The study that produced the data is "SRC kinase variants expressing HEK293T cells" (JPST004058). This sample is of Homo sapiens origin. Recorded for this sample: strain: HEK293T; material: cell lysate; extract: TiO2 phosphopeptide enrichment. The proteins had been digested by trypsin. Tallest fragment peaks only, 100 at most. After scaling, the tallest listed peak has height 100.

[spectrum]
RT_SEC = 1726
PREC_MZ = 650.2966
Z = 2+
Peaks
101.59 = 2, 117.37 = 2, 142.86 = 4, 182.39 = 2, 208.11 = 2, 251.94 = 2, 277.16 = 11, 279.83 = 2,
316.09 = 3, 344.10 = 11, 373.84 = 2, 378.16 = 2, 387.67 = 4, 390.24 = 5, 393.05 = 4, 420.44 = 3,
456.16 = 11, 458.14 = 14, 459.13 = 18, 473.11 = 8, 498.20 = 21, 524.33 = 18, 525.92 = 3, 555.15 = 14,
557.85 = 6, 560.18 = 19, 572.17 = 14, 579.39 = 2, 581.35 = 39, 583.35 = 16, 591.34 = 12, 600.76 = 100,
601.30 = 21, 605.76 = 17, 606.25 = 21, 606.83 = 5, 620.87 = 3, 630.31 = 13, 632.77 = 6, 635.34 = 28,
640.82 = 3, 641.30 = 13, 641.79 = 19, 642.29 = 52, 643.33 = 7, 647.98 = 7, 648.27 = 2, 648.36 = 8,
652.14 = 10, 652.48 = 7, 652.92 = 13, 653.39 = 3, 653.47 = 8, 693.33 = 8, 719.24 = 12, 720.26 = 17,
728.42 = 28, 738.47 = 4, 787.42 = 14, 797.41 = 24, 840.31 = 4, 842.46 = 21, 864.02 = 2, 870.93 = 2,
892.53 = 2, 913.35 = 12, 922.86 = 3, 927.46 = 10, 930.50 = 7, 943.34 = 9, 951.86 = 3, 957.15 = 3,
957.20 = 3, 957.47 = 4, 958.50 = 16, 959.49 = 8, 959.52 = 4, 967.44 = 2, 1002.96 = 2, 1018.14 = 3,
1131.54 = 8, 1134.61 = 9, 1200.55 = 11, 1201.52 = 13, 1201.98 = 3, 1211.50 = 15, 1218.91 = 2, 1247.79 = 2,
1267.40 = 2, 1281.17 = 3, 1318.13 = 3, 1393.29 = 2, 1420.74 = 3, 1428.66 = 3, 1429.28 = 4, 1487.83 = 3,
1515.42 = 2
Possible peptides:
1) VY[Phospho]DNFGHVIR (99%)
Molecular formula: C56H83N16O18P
Precursor error: -1.7 ppm
Explained intensity: 36%
Bond coverage: 6 of 9
Source protein: Regulator of telomere elongation helicase 1 (RTEL1, Q9NZ71)
Taxon: Homo sapiens
Neutral mass: 1298.579 Da
Stretches of unproven order: H7-R10
Ions assigned: b3 458.14, int. Y[Phospho]DN 473.11, b8-NH3^2 498.20, y4 524.33, b4-NH3 555.15, b4 572.17, y5 581.35, y9^2 600.76, precursor-H3PO4^2 601.30, precursor-H2O^2 641.30, precursor-NH3^2 641.79, b5 719.24, y6 728.42, y7 842.46, y8 957.47